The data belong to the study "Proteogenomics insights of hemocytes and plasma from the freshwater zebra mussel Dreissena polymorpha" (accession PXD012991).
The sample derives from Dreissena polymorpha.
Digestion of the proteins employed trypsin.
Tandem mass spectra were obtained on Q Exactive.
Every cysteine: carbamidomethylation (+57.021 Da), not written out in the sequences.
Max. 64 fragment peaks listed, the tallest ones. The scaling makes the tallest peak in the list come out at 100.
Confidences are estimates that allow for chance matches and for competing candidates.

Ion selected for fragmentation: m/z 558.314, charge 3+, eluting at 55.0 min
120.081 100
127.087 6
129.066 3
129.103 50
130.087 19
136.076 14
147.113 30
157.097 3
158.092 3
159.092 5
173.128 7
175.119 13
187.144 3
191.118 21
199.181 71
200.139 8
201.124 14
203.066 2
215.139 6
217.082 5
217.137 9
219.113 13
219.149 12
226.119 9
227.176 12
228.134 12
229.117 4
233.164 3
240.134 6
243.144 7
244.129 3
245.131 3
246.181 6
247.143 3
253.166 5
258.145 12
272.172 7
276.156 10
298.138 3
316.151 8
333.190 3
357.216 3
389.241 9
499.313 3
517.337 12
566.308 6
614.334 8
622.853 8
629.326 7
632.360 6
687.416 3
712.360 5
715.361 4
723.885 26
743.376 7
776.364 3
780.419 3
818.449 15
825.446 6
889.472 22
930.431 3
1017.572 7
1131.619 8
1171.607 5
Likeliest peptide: LISDINKAWDKLEK - very high, 99%
Modified residues: none
Chemical formula: C76H125N19O23
Calculated mass: 1671.9196 Da
Matched intensity: 58%
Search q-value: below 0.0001
Organism: Dreissena polymorpha
Measured neutral mass: 1671.920 Da
Matched peaks:
120.081 100 n/a
127.087 6 n/a
129.066 3 n/a
129.103 50 y1-H2O
130.087 19 y1-NH3
136.076 14 n/a
147.113 30 y1
157.097 3 n/a
158.092 3 n/a
159.092 5 imm(W)
173.128 7 int. IS-CO
175.119 13 n/a
187.144 3 n/a
191.118 21 n/a
199.181 71 a2
200.139 8 int. KA
201.124 14 int. IS
203.066 2 int. SD
215.139 6 n/a
217.082 5 n/a
217.137 9 n/a
219.113 13 n/a
219.149 12 n/a
226.119 9 n/a
227.176 12 b2
228.134 12 int. IN
229.117 4 int. DI
233.164 3 n/a
240.134 6 n/a
243.144 7 int. NK
244.129 3 int. DK
245.131 3 n/a
246.181 6 n/a
247.143 3 n/a
253.166 5 n/a
258.145 12 y2-H2O
272.172 7 n/a
276.156 10 y2
298.138 3 int. ISD-H2O
316.151 8 int. ISD
333.190 3 n/a
357.216 3 int. DKL
389.241 9 y3
499.313 3 n/a
517.337 12 y4
566.308 6 y9++
614.334 8 y10-NH3++
622.853 8 y10++
629.326 7 n/a
632.360 6 y5
687.416 3 n/a
712.360 5 n/a
715.361 4 y12-NH3++
723.885 26 y12++
743.376 7 n/a
776.364 3 n/a
780.419 3 y13++
818.449 15 y6
825.446 6 n/a
889.472 22 y7
930.431 3 n/a
1017.572 7 y8
1131.619 8 y9
1171.607 5 n/a